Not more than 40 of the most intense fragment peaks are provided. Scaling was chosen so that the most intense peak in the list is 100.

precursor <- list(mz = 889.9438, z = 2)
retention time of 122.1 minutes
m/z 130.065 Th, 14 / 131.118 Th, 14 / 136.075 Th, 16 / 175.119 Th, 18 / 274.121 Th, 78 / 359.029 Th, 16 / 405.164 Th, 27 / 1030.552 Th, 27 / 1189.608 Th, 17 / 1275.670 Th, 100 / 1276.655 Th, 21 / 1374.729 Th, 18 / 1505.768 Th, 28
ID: LC[Carbamidomethyl]MVSSAAEATEQILR
Confidence: probable
Lower-ranked matches: none close
PTMs: carbamidomethylation on C2
Elemental formula: C73H127N21O26S2
Monoisotopic mass: 1777.8703 Da
Intensity explained: 75%
From protein: T-complex protein 1 subunit beta (cct-2, P47207)
Position in protein: 495-510
Organism: Caenorhabditis elegans
Peak identities: 1275.670 y(12); 274.121 b(2); 1505.768 y(14); 405.164 b(3); 1030.552 y(9); 175.119 y(1); 1374.729 y(13)

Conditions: The sample under study is from Caenorhabditis elegans. Sample details: material: whole animals, neuronal proteins labelled by TurboID; genotype: pan-neuronal pkc-1(A160E) gain of function; pan-neuronal TurboID; time: young adult; extract: streptavidin-enriched proteins, total peptides. The proteins were cleaved with trypsin. Measured on Q Exactive HF (HCD).